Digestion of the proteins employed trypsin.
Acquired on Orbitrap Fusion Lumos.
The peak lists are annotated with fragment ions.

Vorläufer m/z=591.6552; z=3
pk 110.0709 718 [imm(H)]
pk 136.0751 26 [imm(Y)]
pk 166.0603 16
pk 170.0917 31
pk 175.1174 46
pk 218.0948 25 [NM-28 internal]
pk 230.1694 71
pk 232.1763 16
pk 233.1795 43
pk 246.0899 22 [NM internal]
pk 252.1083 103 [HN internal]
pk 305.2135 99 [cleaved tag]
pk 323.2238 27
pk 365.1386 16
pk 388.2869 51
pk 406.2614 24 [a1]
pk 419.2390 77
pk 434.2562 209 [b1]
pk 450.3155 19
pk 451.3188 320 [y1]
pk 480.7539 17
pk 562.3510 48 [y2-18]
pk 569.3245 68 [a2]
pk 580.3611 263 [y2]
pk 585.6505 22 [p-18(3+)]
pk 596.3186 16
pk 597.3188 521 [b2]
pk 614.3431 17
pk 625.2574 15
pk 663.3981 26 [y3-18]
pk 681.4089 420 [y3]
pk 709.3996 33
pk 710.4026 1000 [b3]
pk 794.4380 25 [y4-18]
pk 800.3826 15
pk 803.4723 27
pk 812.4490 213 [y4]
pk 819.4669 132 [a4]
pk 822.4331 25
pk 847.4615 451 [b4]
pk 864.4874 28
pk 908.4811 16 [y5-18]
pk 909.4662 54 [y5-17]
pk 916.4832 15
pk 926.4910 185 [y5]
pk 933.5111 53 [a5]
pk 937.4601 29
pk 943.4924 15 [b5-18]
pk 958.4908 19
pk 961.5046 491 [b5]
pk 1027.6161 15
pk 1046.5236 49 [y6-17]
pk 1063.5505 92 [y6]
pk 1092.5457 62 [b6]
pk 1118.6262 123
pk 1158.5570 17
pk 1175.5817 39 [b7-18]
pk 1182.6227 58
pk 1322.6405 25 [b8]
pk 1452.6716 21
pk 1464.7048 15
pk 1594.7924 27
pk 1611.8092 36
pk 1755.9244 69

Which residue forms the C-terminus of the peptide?
Lysine (K).

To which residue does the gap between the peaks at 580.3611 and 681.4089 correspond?
For a gap of 101.0478, the match is threonine (T), with residue mass 101.0477.

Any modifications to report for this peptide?
Yep: a TMTpro tag on the N-terminus and a TMTpro tag on K9.

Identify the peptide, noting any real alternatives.
1. [+304.2071]-EYLHNMTEK[+304.2071]	almost certain

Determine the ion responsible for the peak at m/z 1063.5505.
It is y6 at m/z 1063.5505: the last 6 residues (HNMTEK), charge 1+.

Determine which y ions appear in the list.
y1, y2, y3, y4, y5 and y6.

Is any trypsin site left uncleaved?
None were missed.

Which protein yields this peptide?
Succinate dehydrogenase assembly factor 2, mitochondrial (Sdhaf2, Q8C6I2), residues 90 to 98.